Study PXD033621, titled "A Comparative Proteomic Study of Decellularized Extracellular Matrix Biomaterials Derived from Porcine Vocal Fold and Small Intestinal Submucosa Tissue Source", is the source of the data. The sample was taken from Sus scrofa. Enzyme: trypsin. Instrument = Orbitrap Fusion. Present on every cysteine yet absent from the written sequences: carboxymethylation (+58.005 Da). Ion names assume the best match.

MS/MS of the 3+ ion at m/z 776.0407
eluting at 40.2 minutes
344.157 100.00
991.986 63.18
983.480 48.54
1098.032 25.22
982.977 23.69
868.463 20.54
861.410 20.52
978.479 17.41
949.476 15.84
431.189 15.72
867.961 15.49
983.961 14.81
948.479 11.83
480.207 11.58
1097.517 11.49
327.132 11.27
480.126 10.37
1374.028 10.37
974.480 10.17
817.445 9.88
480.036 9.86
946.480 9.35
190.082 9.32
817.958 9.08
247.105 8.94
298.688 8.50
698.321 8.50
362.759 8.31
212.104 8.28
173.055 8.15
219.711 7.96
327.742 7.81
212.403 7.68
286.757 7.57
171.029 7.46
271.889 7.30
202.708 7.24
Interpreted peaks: 190.082 = y2, 247.105 = y3, 344.157 = y4, 431.189 = y5, 817.445 = b15^2, 867.961 = b16^2, 948.479 = b17^2, 991.986 = b18^2, 173.055 = y2-NH3, 327.132 = y4-NH3, 982.977 = b18-H2O^2, 983.480 = b18-NH3^2, 212.104 = NP internal, 868.463 = b16^2 isotope
Hits: {"AKGLNPDIVRPQQSETCSPGGN": "90%"}
Mods: only the fixed ones
Formula: C95H156N30O36S
Monoisotopic mass: 2325.1019 Da
Precursor error: -0.7 ppm
Intensity explained: 58%
Bond coverage: 6 of 21
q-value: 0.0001
Observed mass: 2325.100 Da
Residues whose order the peaks leave open: A1-E15, G21-N22